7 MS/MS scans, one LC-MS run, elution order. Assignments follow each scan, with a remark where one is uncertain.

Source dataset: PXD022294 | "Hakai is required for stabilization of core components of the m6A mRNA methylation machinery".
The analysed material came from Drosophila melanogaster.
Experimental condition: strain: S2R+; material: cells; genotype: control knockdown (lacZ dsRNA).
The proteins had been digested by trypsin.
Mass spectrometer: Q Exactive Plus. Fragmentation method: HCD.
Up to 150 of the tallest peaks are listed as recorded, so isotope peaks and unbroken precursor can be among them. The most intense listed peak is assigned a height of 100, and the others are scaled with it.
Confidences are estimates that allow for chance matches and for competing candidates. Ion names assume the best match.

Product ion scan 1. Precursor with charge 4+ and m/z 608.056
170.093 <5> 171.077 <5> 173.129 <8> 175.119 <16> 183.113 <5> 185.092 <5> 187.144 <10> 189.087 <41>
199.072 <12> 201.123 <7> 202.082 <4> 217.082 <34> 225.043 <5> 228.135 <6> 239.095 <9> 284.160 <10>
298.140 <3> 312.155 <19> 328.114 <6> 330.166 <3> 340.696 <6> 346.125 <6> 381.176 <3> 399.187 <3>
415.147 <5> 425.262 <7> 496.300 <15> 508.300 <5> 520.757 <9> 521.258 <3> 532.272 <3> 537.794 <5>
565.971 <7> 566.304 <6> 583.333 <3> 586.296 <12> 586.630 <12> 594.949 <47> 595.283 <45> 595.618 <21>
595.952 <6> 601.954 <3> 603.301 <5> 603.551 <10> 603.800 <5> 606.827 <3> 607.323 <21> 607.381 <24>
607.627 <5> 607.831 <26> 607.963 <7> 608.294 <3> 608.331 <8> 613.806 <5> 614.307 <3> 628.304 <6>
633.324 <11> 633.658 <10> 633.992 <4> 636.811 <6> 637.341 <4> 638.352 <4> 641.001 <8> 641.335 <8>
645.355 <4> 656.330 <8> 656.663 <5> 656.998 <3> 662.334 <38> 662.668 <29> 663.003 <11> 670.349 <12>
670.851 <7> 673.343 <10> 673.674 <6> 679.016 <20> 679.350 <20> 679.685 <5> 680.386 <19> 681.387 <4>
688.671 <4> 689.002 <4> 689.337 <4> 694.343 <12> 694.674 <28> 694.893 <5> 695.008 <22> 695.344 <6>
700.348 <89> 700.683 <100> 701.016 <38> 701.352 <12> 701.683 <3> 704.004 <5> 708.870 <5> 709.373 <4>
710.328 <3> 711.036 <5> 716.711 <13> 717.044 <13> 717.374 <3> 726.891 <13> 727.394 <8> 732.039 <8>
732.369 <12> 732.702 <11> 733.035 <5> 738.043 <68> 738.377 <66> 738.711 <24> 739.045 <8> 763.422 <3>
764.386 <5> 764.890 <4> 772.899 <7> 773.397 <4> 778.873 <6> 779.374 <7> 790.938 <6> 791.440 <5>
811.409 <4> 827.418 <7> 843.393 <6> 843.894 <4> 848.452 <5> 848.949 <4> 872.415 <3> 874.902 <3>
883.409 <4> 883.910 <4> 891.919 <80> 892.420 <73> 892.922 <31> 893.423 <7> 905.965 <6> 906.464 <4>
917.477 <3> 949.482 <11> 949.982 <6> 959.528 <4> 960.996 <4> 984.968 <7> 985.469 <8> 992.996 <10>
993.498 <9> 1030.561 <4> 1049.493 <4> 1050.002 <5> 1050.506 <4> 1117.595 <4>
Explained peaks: 175.119 y1, 425.262 y3, 496.300 y4, 583.333 y5, 680.386 y6, 340.696 y6++, 827.418 y7, 613.806 y10++, 670.349 y11++, 726.891 y12++, 790.938 y13++, 848.452 y14++, 565.971 y14+++, 905.965 y15++, 949.482 y16++, 633.324 y16+++, 992.996 y17++, 662.334 y17+++, 700.348 y18+++, 738.043 y19+++, 217.082 b2, 330.166 b3, 874.902 b15++, 763.422 y7-CH4SO, 638.352 y11-CH4SO++, 694.893 y12-CH4SO++, 917.477 y16-CH4SO++, 960.996 y17-CH4SO++, 199.072 b2-H2O, 312.155 b3-H2O, 189.087 a2, 603.301 precursor-H2O++++, 603.551 precursor-NH3++++, 185.092 int PS, 202.082 int NS, 228.135 int IN, 566.304 y14+++ M+1, 603.800 precursor-NH3++++ M+1, 614.307 y10++ M+1, 633.658 y16+++ M+1, 633.992 y16+++ M+2, 662.668 y17+++ M+1, 663.003 y17+++ M+2, 670.851 y11++ M+1, 681.387 y6 M+1, 700.683 y18+++ M+1, 701.016 y18+++ M+2, 701.352 y18+++ M+3, 727.394 y12++ M+1, 738.377 y19+++ M+1, 738.711 y19+++ M+2, 739.045 y19+++ M+3, 791.440 y13++ M+1, 848.949 y14++ M+1, 906.464 y15++ M+1, 949.982 y16++ M+1, 993.498 y17++ M+1
Proposed sequence: DTINSSDDKILRQDM(+15.99)PSALHR as its M+1 isotope
Confidence in the match: probable, 90%
Intensity explained: 49% | From protein: Vinculin (Vinc, O46037) | Protein's organism: Drosophila melanogaster

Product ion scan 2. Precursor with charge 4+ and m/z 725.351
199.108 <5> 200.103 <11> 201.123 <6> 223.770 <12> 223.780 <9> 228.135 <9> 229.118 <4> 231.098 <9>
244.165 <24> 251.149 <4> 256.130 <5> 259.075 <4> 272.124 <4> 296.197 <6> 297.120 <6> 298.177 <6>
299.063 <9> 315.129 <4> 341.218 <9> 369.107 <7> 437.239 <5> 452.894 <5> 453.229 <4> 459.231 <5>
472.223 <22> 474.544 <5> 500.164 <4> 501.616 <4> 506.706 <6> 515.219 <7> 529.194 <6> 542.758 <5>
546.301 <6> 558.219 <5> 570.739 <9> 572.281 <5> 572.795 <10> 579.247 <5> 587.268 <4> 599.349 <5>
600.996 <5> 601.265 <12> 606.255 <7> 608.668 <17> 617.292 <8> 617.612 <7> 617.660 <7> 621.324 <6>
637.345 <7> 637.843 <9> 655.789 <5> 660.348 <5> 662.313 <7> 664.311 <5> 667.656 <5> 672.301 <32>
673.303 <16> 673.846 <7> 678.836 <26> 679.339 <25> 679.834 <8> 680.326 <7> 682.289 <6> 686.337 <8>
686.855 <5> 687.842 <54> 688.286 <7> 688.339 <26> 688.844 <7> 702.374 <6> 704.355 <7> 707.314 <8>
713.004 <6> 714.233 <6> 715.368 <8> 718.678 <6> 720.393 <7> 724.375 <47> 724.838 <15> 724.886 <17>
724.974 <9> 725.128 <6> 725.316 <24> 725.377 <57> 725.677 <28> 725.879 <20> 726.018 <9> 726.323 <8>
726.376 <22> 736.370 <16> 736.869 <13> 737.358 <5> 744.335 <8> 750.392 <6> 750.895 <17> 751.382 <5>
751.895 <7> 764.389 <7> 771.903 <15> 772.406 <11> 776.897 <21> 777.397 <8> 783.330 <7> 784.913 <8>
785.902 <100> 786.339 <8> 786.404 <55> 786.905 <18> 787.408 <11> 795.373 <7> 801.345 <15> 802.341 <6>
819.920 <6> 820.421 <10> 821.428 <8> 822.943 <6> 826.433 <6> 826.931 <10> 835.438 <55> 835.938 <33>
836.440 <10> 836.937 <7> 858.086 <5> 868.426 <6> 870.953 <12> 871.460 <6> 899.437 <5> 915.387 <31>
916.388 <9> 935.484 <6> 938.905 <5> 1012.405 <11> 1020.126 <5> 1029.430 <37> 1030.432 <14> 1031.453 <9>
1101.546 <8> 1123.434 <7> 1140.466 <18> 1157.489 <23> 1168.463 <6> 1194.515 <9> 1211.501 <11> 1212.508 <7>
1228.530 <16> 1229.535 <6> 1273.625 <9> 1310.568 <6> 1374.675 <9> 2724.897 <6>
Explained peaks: 244.165 y2, 472.223 y3, 601.265 y4, 672.301 y5, 801.345 y6, 915.387 y7, 1029.430 y8, 515.219 y8++, 1157.489 y9, 579.247 y9++, 1228.530 y10, 572.795 b10++, 1273.625 b11, 1374.675 b12, 687.842 b12++, 736.370 b13++, 785.902 b14++, 835.438 b15++, 870.953 b16++, 783.330 y6-H2O, 1012.405 y8-NH3, 506.706 y8-NH3++, 1140.466 y9-NH3, 570.739 y9-NH3++, 1211.501 y10-NH3, 606.255 y10-NH3++, 1310.568 y11-NH3, 655.789 y11-NH3++, 298.177 b3-NH3, 678.836 b12-H2O++, 776.897 b14-H2O++, 826.433 b15-H2O++, 199.108 int TP, 200.103 int AQ, 201.123 int EV-CO, 229.118 int EV, 231.098 int TE, 296.197 int PVV, 297.120 int NEA-H2O, 315.129 int NEA, 673.303 y5 M+1, 679.339 b12-H2O++ M+1, 688.339 b12++ M+1, 688.844 b12++ M+2, 736.869 b13++ M+1, 777.397 b14-H2O++ M+1, 786.404 b14++ M+1, 786.905 b14++ M+2, 787.408 b14++ M+3, 802.341 y6 M+1, 826.931 b15-H2O++ M+1, 835.938 b15++ M+1, 836.440 b15++ M+2, 836.937 b15++ M+3, 871.460 b16++ M+1, 916.388 y7 M+1, 1030.432 y8 M+1, 1212.508 y10-NH3 M+1, 1229.535 y10 M+1
Proposed sequence: KVSENEKTEVETPVVAQNNEAEC(+125.05)PK as its M+1 isotope
Confidence in the match: confident, 99%
Intensity explained: 55% | From protein: Acinus, isoform A (Acn, Q9VJ12) | Protein's organism: Drosophila melanogaster

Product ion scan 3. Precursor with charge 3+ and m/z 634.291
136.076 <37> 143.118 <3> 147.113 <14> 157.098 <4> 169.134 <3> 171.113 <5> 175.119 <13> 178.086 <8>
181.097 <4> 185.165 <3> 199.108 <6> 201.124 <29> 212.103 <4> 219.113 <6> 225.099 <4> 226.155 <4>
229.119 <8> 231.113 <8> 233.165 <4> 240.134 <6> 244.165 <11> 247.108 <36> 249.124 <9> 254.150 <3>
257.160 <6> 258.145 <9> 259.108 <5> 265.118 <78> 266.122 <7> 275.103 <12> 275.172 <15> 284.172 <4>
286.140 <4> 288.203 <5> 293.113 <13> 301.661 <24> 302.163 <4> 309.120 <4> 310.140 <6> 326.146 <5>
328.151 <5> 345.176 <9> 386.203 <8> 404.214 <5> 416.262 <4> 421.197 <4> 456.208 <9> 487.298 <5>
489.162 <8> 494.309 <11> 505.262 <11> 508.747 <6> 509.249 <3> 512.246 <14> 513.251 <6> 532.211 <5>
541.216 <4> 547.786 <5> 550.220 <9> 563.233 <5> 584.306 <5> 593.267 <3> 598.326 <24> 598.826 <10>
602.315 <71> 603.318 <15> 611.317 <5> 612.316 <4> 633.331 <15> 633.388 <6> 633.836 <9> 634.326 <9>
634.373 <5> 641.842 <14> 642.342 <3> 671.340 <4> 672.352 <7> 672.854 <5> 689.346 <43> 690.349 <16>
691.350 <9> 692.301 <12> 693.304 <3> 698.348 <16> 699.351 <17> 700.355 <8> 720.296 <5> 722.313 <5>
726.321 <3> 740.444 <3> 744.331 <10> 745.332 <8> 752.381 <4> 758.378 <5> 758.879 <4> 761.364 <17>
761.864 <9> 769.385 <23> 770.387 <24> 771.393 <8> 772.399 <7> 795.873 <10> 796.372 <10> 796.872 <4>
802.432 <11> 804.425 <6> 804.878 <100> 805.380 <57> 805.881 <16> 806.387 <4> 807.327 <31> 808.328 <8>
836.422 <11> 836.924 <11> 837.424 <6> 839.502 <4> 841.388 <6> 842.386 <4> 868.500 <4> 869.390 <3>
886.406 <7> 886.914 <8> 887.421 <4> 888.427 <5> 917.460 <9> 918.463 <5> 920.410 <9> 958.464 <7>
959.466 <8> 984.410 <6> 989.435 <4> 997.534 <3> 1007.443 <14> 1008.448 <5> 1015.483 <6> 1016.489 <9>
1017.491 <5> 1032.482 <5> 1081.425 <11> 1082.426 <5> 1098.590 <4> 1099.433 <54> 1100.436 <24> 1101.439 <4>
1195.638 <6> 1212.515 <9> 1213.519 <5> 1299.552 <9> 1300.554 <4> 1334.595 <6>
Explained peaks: 147.113 y1, 275.172 y2, 404.214 y3, 505.262 y4, 602.315 y5, 301.661 y5++, 689.346 y6, 345.176 y6++, 802.432 y7, 917.460 y8, 1032.482 y9, 761.364 y13++, 804.878 y14++, 886.406 y15++, 293.113 b2, 593.267 b5, 722.313 b6, 984.410 b8, 1099.433 b9, 550.220 b9++, 1212.515 b10, 1299.552 b11, 257.160 y2-H2O, 258.145 y2-NH3, 386.203 y3-H2O, 584.306 y5-H2O, 671.340 y6-H2O, 795.873 y14-H2O++, 275.103 b2-H2O, 1081.425 b9-H2O, 541.216 b9-H2O++, 265.118 a2, 171.113 int PT-CO, 181.097 int PT-H2O, 199.108 int PT, 201.124 int LS, 229.119 int DL, 286.140 int SPT, 310.140 int PTE-H2O, 328.151 int PTE, 456.208 int PTEQ, 136.076 imm Y, 266.122 a2 M+1, 302.163 y5++ M+1, 603.318 y5 M+1, 690.349 y6 M+1, 691.350 y6 M+2, 761.864 y13++ M+1, 796.372 y14-H2O++ M+1, 796.872 y14-H2O++ M+2, 805.380 y14++ M+1, 805.881 y14++ M+2, 806.387 y14++ M+3, 886.914 y15++ M+1, 887.421 y15++ M+2, 918.463 y8 M+1, 1082.426 b9-H2O M+1, 1100.436 b9 M+1, 1101.439 b9 M+2, 1213.519 b10 M+1, 1300.554 b11 M+1
Proposed sequence: (+42.01)-SYSGREFDDLSPTEQK
Confidence in the match: likely, 80%

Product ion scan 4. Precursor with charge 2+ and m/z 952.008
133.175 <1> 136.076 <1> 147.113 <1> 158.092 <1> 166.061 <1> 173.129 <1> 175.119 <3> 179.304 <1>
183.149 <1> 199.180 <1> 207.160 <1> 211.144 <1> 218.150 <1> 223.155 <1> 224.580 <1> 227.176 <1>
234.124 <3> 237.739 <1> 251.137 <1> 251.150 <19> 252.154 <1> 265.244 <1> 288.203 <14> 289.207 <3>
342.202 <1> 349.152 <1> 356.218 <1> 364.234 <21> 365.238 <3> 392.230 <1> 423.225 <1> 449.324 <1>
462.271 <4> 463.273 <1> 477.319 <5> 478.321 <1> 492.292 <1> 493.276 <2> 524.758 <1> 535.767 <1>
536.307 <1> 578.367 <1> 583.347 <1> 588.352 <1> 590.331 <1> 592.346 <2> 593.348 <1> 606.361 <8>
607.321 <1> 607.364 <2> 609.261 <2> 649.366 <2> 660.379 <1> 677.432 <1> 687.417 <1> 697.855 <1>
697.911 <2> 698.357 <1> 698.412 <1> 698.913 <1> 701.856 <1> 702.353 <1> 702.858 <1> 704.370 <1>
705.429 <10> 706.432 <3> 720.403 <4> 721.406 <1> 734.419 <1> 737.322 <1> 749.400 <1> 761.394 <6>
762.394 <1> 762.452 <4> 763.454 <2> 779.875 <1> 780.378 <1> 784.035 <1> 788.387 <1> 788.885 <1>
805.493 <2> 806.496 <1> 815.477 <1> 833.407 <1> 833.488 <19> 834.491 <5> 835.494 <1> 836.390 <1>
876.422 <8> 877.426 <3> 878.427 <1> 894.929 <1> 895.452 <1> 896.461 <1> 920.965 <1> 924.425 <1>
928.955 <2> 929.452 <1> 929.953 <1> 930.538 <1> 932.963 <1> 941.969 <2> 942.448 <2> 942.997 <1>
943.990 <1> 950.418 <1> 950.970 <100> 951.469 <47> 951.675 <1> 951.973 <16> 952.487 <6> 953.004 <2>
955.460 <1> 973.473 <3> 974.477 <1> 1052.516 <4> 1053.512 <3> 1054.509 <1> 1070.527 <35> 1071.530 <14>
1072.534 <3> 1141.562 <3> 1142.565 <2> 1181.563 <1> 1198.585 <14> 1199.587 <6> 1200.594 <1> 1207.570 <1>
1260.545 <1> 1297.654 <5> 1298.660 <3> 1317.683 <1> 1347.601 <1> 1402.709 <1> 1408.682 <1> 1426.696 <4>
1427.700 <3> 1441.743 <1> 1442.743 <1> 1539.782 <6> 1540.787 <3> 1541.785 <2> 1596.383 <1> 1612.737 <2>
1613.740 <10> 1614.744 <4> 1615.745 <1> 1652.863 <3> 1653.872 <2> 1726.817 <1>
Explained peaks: 147.113 y1, 218.150 y2, 462.271 y4, 590.331 y5, 704.370 y6, 761.394 y7, 876.422 y8, 973.473 y9, 1070.527 y10, 535.767 y10++, 1141.562 y11, 1198.585 y12, 1297.654 y13, 1426.696 y14, 1539.782 y15, 1652.863 y16, 251.150 b2, 364.234 b3, 477.319 b4, 606.361 b5, 705.429 b6, 762.452 b7, 833.488 b8, 930.538 b9, 1441.743 b14, 1181.563 y12-NH3, 1408.682 y14-H2O, 588.352 b5-H2O, 687.417 b6-H2O, 815.477 b8-H2O, 223.155 a2, 449.324 a4, 578.367 a5, 677.432 a6, 805.493 a8, 942.997 precursor-H2O++, 199.180 int II-CO, 227.176 int II, 342.202 int IEV, 356.218 int IIE, 493.276 int HIIE, 609.261 int PPN(+0.98)GNQ, 252.154 b2 M+1, 365.238 b3 M+1, 463.273 y4 M+1, 478.321 b4 M+1, 607.364 b5 M+1, 706.432 b6 M+1, 762.394 y7 M+1, 763.454 b7 M+1, 806.496 a8 M+1, 834.491 b8 M+1, 835.494 b8 M+2, 877.426 y8 M+1, 878.427 y8 M+2, 974.477 y9 M+1, 1071.530 y10 M+1, 1072.534 y10 M+2, 1142.565 y11 M+1, 1199.587 y12 M+1, 1200.594 y12 M+2, 1298.660 y13 M+1, 1427.700 y14 M+1, 1442.743 b14 M+1, 1540.787 y15 M+1, 1541.785 y15 M+2, 1653.872 y16 M+1
Proposed sequence: LHIIEVGAPPN(+0.98)GNQPFAK
Confidence in the match: confident, 99%
Intensity explained: 49% | From protein: Clathrin heavy chain (Chc, P29742) | Protein's organism: Drosophila melanogaster

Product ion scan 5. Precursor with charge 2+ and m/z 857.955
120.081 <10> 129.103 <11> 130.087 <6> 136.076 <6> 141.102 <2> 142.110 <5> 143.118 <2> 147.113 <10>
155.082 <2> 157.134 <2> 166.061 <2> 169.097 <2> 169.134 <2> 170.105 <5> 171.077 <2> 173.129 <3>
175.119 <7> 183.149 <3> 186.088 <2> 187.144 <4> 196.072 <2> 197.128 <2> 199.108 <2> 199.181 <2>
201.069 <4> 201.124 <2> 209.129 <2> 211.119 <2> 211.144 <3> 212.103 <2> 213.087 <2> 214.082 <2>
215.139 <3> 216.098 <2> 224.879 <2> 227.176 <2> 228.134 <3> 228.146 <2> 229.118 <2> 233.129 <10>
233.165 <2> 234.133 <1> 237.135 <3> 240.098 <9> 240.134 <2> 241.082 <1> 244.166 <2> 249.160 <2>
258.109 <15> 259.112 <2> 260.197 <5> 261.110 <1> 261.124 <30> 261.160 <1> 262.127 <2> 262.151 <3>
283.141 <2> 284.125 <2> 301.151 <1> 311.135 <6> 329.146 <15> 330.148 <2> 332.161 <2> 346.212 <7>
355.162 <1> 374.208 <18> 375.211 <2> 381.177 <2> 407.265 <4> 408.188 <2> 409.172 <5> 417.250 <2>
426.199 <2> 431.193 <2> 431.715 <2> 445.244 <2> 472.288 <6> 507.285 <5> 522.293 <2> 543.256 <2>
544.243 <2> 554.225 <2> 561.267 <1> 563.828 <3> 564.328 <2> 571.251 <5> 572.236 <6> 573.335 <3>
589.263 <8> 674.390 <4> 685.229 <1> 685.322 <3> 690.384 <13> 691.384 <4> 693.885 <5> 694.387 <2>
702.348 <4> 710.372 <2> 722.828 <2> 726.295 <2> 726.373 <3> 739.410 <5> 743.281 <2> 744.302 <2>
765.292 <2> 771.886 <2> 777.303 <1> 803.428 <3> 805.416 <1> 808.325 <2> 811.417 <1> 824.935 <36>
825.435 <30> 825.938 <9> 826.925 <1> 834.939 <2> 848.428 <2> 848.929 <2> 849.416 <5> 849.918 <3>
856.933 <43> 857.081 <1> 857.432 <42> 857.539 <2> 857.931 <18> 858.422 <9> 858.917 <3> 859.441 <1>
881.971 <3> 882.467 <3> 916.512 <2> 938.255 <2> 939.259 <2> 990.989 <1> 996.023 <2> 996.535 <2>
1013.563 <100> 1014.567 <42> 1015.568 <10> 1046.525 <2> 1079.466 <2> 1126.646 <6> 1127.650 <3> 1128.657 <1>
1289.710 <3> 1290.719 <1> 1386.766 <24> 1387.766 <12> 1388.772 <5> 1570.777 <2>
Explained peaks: 175.119 y1, 262.151 y2, 472.288 y4, 573.335 y5, 674.390 y6, 803.428 y7, 916.512 y8, 1013.563 y9, 507.285 y9++, 1126.646 y10, 563.828 y10++, 1289.710 y11, 1386.766 y12, 693.885 y12++, 258.109 b2, 329.146 b3, 426.199 b4, 589.263 b5, 702.348 b6, 240.098 b2-H2O, 241.082 b2-NH3, 311.135 b3-H2O, 408.188 b4-H2O, 409.172 b4-NH3, 571.251 b5-H2O, 572.236 b5-NH3, 685.322 b6-NH3, 301.151 a3, 561.267 a5, 141.102 int AP-CO, 169.097 int AP, 173.129 int IS-CO, 183.149 int IP-CO, 186.088 int NA, 199.108 int TP, 201.124 int IS, 211.144 int IP, 233.129 int PY-CO, 261.124 int PY, 283.141 int NAP, 332.161 int APY, 374.208 int PYI, 445.244 int APYI, 136.076 imm Y, 234.133 int PY-CO M+1, 259.112 b2 M+1, 262.127 int PY M+1, 330.148 b3 M+1, 375.211 int PYI M+1, 564.328 y10++ M+1, 694.387 y12++ M+1, 1014.567 y9 M+1, 1015.568 y9 M+2, 1127.650 y10 M+1, 1128.657 y10 M+2, 1290.719 y11 M+1, 1387.766 y12 M+1, 1388.772 y12 M+2
Proposed sequence: (+42.01)-TNAPYIPIETTPISR
Confidence in the match: possible, 60%

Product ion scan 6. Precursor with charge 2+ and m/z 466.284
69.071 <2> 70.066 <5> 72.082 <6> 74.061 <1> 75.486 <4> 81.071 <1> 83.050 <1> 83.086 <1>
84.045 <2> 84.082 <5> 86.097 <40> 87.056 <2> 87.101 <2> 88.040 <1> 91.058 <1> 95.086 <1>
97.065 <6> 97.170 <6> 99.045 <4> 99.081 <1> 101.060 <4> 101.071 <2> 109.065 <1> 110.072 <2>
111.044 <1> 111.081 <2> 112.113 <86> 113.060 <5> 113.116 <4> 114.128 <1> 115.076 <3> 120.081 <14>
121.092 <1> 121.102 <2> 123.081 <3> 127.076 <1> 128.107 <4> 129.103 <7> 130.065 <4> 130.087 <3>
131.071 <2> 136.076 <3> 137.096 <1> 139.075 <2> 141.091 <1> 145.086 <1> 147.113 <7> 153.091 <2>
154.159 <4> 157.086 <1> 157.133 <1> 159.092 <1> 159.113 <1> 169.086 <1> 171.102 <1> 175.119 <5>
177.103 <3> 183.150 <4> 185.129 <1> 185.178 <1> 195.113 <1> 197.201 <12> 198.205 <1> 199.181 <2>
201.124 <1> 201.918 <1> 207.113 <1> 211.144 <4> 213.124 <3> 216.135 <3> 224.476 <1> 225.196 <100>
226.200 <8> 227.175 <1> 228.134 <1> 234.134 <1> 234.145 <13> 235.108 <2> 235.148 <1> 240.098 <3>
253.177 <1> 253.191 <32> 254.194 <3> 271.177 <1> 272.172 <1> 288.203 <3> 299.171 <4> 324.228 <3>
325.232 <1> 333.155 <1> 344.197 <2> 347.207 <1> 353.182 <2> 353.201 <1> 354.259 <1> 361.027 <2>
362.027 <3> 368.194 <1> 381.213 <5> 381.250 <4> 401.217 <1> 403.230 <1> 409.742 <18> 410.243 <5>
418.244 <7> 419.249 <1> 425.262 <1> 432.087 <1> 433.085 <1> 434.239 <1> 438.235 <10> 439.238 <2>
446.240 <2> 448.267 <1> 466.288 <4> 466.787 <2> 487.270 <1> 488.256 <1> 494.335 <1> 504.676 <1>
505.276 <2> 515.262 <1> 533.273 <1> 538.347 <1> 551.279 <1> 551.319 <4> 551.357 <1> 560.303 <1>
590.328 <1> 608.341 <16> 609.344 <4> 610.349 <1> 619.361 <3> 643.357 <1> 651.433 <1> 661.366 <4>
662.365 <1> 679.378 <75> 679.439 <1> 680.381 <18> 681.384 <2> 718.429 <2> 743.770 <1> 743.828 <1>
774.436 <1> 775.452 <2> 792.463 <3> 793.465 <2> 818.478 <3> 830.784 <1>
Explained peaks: 147.113 y1, 234.145 y2, 381.213 y3, 438.235 y4, 551.319 y5, 608.341 y6, 679.378 y7, 792.463 y8, 253.191 b2, 324.228 b3, 381.250 b4, 494.335 b5, 551.357 b6, 129.103 y1-H2O, 130.087 y1-NH3, 216.135 y2-H2O, 590.328 y6-H2O, 661.366 y7-H2O, 112.113 a1, 225.196 a2, 466.288 precursor++, 157.133 int LA-CO, 185.129 int LA, 207.113 int FS-CO, 228.134 int GLG, 235.108 int FS, 299.171 int AGLG, 84.082 imm K-NH3, 86.097 imm L/I, 120.081 imm F, 87.101 imm L/I M+1, 113.116 a1 M+1, 226.200 a2 M+1, 235.148 y2 M+1, 254.194 b2 M+1, 325.232 b3 M+1, 439.238 y4 M+1, 466.787 precursor++ M+1, 609.344 y6 M+1, 610.349 y6 M+2, 662.365 y7-H2O M+1, 680.381 y7 M+1, 681.384 y7 M+2, 793.465 y8 M+1
Proposed sequence: (+26.02)-ILAGLGFSK
Confidence in the match: likely, 75%

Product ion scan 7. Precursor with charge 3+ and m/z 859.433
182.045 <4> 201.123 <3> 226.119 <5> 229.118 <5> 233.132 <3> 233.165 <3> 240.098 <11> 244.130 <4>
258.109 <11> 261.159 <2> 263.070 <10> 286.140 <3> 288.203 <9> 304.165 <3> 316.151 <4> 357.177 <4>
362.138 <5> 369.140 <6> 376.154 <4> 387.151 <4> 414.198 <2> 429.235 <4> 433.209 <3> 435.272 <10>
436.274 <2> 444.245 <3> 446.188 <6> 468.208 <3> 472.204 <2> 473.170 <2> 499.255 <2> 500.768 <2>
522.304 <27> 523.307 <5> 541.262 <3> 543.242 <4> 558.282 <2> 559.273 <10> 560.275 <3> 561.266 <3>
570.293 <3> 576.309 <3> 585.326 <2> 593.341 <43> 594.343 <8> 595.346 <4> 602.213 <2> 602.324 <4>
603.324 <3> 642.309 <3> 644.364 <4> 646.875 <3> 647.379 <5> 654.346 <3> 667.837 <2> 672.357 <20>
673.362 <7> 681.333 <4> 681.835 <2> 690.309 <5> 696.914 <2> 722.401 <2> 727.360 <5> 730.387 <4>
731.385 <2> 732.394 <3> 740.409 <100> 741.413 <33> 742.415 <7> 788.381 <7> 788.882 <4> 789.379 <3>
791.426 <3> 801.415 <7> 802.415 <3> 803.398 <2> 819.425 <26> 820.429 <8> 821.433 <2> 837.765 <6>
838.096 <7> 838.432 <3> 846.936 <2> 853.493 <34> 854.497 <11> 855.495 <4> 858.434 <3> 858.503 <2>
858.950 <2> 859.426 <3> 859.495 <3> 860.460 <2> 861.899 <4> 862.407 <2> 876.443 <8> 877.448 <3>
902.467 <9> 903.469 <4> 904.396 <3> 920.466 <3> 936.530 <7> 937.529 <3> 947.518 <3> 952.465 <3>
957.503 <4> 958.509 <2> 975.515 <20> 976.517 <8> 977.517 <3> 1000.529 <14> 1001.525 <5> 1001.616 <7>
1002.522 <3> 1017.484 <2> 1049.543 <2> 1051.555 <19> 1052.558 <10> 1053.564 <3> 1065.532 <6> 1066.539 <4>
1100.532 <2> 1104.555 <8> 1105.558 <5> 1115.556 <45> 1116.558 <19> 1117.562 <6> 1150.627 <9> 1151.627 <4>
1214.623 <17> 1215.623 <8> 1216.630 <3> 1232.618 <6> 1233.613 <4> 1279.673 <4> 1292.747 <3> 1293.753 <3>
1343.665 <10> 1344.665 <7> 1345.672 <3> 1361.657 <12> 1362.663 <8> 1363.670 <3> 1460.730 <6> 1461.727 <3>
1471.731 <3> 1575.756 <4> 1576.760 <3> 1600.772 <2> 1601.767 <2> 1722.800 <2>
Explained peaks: 288.203 y2, 435.272 y3, 522.304 y4, 593.341 y5, 740.409 y6, 853.493 y7, 1000.529 y8, 500.768 y8++, 1115.556 y9, 558.282 y9++, 1214.623 y10, 1343.665 y11, 1471.731 y12, 1600.772 y13, 952.465 y16++, 244.130 b2, 446.188 b4, 559.273 b5, 672.357 b6, 819.425 b7, 876.443 b8, 975.515 b9, 1104.555 b10, 1232.618 b11, 1361.657 b12, 681.333 b12++, 1460.730 b13, 1575.756 b14, 788.381 b14++, 1722.800 b15, 861.899 b15++, 576.309 y5-NH3, 722.401 y6-H2O, 936.530 y8-CH4SO, 1051.555 y9-CH4SO, 1150.627 y10-CH4SO, 1279.673 y11-CH4SO, 727.360 y12-H2O++, 920.466 y16-CH4SO++, 226.119 b2-H2O, 541.262 b5-H2O, 654.346 b6-H2O, 801.415 b7-H2O, 957.503 b9-H2O, 644.364 a6, 791.426 a7, 947.518 a9, 837.765 precursor-CH4SO+++, 201.123 int DL-CO, 229.118 int DL, 233.165 int LF-CO, 240.098 int EQ-H2O, 258.109 int EQ, 261.159 int LF, 263.070 int DM(+15.99), 286.140 int GVE, 304.165 int FGV, 316.151 int SDL, 357.177 int VEQ, 362.138 int VDM(+15.99), 369.140 int EQE-H2O, 376.154 int DM(+15.99)I, 387.151 int EQE, 414.198 int GVEQ, 429.235 int SDLL, 433.209 int FGVE, 444.245 int KSDL, 472.204 int QEVD, 436.274 y3 M+1, 523.307 y4 M+1, 560.275 b5 M+1, 594.343 y5 M+1, 595.346 y5 M+2, 673.362 b6 M+1, 681.835 b12++ M+1, 741.413 y6 M+1, 742.415 y6 M+2, 788.882 b14++ M+1, 789.379 b14++ M+2, 802.415 b7-H2O M+1, 820.429 b7 M+1, 821.433 b7 M+2, 838.096 precursor-CH4SO+++ M+1, 838.432 precursor-CH4SO+++ M+2, 854.497 y7 M+1, 855.495 y7 M+2, 862.407 b15++ M+1, 877.448 b8 M+1, 937.529 y8-CH4SO M+1, 958.509 b9-H2O M+1, 976.517 b9 M+1, 977.517 b9 M+2, 1001.525 y8 M+1, 1002.522 y8 M+2, 1052.558 y9-CH4SO M+1, 1053.564 y9-CH4SO M+2, 1105.558 b10 M+1, 1116.558 y9 M+1, 1117.562 y9 M+2, 1151.627 y10-CH4SO M+1, 1215.623 y10 M+1, 1216.630 y10 M+2, 1233.613 b11 M+1, 1344.665 y11 M+1, 1345.672 y11 M+2, 1362.663 b12 M+1, 1363.670 b12 M+2, 1461.727 b13 M+1, 1576.760 b14 M+1, 1601.767 y13 M+1
Proposed sequence: DKSDLLFGVEQEVDM(+15.99)IFASFIR as its M+1 isotope
Confidence in the match: confident, 99%
Intensity explained: 87% | From protein: Pyruvate kinase (Pyk, O62619) | Protein's organism: Drosophila melanogaster